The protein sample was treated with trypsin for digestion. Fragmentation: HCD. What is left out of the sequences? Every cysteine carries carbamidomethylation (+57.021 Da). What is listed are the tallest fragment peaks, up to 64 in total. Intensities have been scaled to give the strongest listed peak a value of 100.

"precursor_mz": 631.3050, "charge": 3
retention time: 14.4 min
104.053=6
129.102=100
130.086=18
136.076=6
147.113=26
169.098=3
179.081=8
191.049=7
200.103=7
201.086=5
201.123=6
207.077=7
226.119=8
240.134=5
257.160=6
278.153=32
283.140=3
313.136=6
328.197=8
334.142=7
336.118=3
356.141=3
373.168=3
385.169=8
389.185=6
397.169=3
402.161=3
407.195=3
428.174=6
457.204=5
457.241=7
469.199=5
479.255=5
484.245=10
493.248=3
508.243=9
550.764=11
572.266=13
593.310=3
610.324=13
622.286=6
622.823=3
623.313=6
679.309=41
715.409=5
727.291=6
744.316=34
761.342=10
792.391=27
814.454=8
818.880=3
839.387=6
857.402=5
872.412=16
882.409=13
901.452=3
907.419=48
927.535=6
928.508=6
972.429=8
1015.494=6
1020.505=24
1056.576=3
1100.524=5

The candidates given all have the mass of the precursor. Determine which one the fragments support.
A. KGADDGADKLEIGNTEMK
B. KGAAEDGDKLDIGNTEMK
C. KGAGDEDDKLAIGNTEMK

The answer is KGAAEDGDKLDIGNTEMK, option B.

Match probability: 0.99
Marked peaks: 104.053 [immonium M], 129.102 [y1-H2O], 130.086 [y1-NH3], 147.113 [y1], 169.098 [b2-NH3], 200.103 [internal-GAA], 201.086 [internal-AE], 240.134 [b3-NH3], 257.160 [b3], 278.153 [y2], 328.197 [b4], 389.185 [y3-H2O], 402.161 [internal-GNTE], 407.195 [y3], 457.241 [b5], 484.245 [b10-H2O^2], 493.248 [b10^2], 508.243 [y4], 550.764 [b11^2], 572.266 [b6], 622.286 [y5], 623.313 [y11-H2O^2], 679.309 [y6], 727.291 [b8-NH3], 744.316 [b8], 792.391 [y7], 872.412 [b9], 882.409 [y17^2], 907.419 [y8], 1020.505 [y9], 1100.524 [b11]